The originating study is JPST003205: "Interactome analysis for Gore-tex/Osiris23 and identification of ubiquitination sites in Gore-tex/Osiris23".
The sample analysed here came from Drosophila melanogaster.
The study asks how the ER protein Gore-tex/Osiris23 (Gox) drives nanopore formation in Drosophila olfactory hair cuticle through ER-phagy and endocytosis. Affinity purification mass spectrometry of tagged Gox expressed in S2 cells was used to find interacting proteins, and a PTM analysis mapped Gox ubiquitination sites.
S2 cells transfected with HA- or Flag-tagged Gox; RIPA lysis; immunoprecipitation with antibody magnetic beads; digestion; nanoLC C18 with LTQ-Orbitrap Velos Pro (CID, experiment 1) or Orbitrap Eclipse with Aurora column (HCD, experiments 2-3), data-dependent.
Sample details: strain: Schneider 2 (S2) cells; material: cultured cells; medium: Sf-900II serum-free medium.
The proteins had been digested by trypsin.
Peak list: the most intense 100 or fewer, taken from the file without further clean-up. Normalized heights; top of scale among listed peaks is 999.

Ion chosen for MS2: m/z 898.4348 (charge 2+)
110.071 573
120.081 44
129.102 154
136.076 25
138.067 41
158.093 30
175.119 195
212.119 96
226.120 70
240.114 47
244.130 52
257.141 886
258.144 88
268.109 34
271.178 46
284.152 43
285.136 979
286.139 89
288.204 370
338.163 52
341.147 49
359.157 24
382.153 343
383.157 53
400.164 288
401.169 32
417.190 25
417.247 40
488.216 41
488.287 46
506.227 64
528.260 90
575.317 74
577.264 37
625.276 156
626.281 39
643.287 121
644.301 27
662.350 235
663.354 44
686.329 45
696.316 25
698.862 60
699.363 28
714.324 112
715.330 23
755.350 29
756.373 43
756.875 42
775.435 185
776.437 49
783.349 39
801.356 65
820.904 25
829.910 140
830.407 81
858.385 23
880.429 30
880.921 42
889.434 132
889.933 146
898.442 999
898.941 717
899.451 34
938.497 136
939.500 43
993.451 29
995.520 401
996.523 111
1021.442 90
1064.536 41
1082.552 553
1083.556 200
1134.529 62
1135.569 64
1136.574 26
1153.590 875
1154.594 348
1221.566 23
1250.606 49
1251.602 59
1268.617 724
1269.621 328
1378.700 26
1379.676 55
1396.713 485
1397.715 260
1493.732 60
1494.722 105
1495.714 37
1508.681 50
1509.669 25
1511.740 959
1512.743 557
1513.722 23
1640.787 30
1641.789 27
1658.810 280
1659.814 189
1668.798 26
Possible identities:
1. HFDKDASGYISSAELR, 99%
Modifications: none
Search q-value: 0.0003
Source protein: Myosin-2 essential light chain (Mlc-c, P54357)
Protein positions: 91-106
Observed mass: 1794.855 Da
Identified fragments: y1 at 175.119 | y2 at 288.204 | y3 at 417.247 | y4 at 488.287 | y5 at 575.317 | y6 at 662.350 | y7 at 775.435 | y8 at 938.497 | y9 at 995.520 | y10 at 1082.552 | y11 at 1153.590 | y12 at 1268.617 | y13 at 1396.713 | y13++ at 698.862 | y14 at 1511.740 | y14++ at 756.373 | y15 at 1658.810 | y15++ at 829.910 | b2 at 285.136 | b3 at 400.164 | b4 at 528.260 | b5 at 643.287 | b6 at 714.324 | b7 at 801.356 | b8 at 858.385 | b9 at 1021.442 | b10 at 1134.529 | b11 at 1221.566 | b14 at 1508.681 | y1-NH3 at 158.093 | y2-NH3 at 271.178 | y10-H2O at 1064.536 | y12-H2O at 1250.606 | y12-NH3 at 1251.602 | y13-H2O at 1378.700 | y13-NH3 at 1379.676 | y14-H2O at 1493.732 | y14-NH3 at 1494.722 | y15-H2O at 1640.787 | y15-H2O++ at 820.904 | b3-H2O at 382.153 | b5-H2O at 625.276 | b6-H2O at 696.316 | b7-H2O at 783.349 | a2 at 257.141 | a6 at 686.329 | a9 at 993.451 | p-H2O++ at 889.434 | p++ at 898.442 | internal-DK at 244.130 | internal-DKD at 359.157 | internal-FDKD at 506.227 | imm(H) at 110.071 | imm(F) at 120.081 | imm(Y) at 136.076 | a2 isotope at 258.144 | b2 isotope at 286.139 | b3-H2O isotope at 383.157 | b3 isotope at 401.169 | b5-H2O isotope at 626.281 | y6 isotope at 663.354 | y13++ isotope at 699.363 | b6 isotope at 715.330 | y14++ isotope at 756.875 | y7 isotope at 776.437 | y15++ isotope at 830.407 | p-H2O++ isotope at 889.933 | p++ isotope at 898.941 | y8 isotope at 939.500 | y9 isotope at 996.523 | y10 isotope at 1083.556 | y11 isotope at 1154.594 | y12 isotope at 1269.621 | y13 isotope at 1397.715 | y14-NH3 isotope at 1495.714 | y14 isotope at 1512.743 | y15-H2O isotope at 1641.789 | y15 isotope at 1659.814